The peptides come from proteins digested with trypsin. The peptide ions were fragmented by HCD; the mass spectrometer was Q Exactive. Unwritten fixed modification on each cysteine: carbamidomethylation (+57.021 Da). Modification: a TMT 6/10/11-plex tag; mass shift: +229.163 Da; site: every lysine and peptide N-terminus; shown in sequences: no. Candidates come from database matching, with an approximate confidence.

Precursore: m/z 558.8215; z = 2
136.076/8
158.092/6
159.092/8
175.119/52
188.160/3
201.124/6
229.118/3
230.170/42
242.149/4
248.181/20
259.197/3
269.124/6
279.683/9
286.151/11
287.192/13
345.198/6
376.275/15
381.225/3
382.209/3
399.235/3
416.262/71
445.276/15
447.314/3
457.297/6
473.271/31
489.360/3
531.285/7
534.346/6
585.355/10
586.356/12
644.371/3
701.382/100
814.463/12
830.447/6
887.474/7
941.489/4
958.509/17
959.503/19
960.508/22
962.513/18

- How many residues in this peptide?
  A total of 7 residues.

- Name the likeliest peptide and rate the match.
  GWIDLQR
Probability correct: 99%
Other possibilities: nothing close

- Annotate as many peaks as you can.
  y1-NH3: 158.092
imm(W): 159.092
y1: 175.119
int(ID-CO): 201.124
int(ID): 229.118
whole tag: 230.170
int(LQ): 242.149
a1: 259.197
y2-NH3: 286.151
b1: 287.192
y3-NH3: 399.235
y3: 416.262
a2: 445.276
b2: 473.271
y4: 531.285
b3: 586.356
y5: 644.371
b4: 701.382
b5: 814.463
y6: 830.447

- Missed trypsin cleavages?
  None.